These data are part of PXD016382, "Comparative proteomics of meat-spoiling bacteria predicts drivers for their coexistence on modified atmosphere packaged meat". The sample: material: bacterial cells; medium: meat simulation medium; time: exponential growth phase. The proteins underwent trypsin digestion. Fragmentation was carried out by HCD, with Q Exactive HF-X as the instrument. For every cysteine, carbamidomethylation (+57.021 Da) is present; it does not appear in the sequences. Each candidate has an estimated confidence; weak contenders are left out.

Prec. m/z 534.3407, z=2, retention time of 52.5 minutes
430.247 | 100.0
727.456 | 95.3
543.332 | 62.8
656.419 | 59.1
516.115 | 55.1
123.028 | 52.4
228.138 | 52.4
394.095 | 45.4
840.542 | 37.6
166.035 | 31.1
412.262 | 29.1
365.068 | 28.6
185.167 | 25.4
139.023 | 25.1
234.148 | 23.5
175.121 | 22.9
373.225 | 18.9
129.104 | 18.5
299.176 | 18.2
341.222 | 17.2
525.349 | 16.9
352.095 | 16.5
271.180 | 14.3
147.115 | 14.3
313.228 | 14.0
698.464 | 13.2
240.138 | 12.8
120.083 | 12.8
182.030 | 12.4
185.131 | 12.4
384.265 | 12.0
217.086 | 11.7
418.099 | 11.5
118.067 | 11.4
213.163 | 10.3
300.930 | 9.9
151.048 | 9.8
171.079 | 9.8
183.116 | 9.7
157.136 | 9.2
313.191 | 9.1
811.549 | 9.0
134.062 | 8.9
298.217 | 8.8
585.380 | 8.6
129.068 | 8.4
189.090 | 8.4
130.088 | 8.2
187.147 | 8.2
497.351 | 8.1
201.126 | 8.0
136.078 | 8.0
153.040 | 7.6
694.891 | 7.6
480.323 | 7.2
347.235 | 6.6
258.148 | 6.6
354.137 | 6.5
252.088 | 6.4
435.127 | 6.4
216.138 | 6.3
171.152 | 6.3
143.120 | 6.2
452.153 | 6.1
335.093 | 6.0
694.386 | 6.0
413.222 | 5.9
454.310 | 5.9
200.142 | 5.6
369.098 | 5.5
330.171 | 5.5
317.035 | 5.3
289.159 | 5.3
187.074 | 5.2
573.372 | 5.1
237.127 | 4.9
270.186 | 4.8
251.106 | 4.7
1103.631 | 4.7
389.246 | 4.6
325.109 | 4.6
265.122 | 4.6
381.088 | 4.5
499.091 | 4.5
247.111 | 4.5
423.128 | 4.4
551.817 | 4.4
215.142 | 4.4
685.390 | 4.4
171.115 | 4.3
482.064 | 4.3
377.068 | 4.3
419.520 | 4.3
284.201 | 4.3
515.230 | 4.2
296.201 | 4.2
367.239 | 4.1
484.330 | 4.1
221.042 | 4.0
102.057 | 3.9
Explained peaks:
| m/z | ion |
|---|---|
| 129.068 | b2+ |
| 175.121 | y1+ |
| 200.142 | a3+ |
| 228.138 | b3+ |
| 270.186 | internal GVI |
| 284.201 | internal VIA |
| 298.217 | internal IAL |
| 313.228 | a4+ |
| 341.222 | b4+ |
| 373.225 | y3+ |
| 384.265 | a5+ |
| 412.262 | b5+ |
| 413.222 | y4-NH3+ |
| 430.247 | y4+ |
| 497.351 | a6+ |
| 525.349 | b6+ |
| 543.332 | y5+ |
| 656.419 | y6+ |
| 727.456 | y7+ |
| 840.542 | y8+ |
First choice: AGVIALLGPTR, near certain, 99%
PTMs: none
Chemical formula: C48H86N14O13
Theoretical neutral mass: 1066.6499 Da
Share of listed intensity explained: 41%
Backbone bonds with an ion: 8 of 10
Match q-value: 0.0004
Protein's organism: Brochothrix thermosphacta